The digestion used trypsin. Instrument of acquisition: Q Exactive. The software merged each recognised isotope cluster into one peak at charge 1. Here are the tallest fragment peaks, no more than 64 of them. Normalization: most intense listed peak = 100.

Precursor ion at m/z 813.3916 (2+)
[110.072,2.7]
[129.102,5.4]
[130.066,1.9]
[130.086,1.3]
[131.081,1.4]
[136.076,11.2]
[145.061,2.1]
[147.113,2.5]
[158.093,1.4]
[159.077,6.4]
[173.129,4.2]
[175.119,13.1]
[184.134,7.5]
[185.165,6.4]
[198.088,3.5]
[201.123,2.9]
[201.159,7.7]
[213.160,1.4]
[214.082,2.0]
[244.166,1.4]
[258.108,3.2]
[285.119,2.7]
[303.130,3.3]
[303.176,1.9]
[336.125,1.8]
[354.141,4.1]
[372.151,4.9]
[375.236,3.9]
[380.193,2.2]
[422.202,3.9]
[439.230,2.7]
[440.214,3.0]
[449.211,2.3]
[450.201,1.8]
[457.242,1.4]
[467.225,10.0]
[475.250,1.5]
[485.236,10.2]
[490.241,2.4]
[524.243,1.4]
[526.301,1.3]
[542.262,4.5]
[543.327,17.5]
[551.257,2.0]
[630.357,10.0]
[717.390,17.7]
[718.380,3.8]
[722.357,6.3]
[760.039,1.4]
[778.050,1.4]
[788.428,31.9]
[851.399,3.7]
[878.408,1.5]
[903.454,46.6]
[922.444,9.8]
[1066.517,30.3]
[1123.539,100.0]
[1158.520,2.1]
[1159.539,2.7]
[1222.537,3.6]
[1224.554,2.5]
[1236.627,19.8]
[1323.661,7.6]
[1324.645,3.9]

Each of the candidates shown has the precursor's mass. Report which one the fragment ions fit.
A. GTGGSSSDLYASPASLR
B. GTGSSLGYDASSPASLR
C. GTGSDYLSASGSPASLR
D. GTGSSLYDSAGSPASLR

Option: B; peptide: GTGSSLGYDASSPASLR. Matched b and y fragment ions: 5 for A, 13 for B, 7 for C and 9 for D.

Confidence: 0.99
Annotated peaks: [(175.12, "y1"), (375.24, "y3"), (543.33, "y5"), (630.36, "y6"), (717.39, "y7"), (788.43, "y8"), (903.45, "y9"), (1066.52, "y10"), (1123.54, "y11"), (1236.63, "y12"), (1323.66, "y13"), (159.08, "b2"), (303.13, "b4"), (158.09, "y1-NH3"), (526.30, "y5-NH3"), (198.09, "b3-H2O"), (285.12, "b4-H2O"), (372.15, "b5-H2O"), (485.24, "b6-H2O"), (542.26, "b7-H2O"), (131.08, "a2"), (145.06, "internal GS"), (173.13, "internal SL-CO"), (201.12, "internal SL"), (136.08, "imm(Y)")]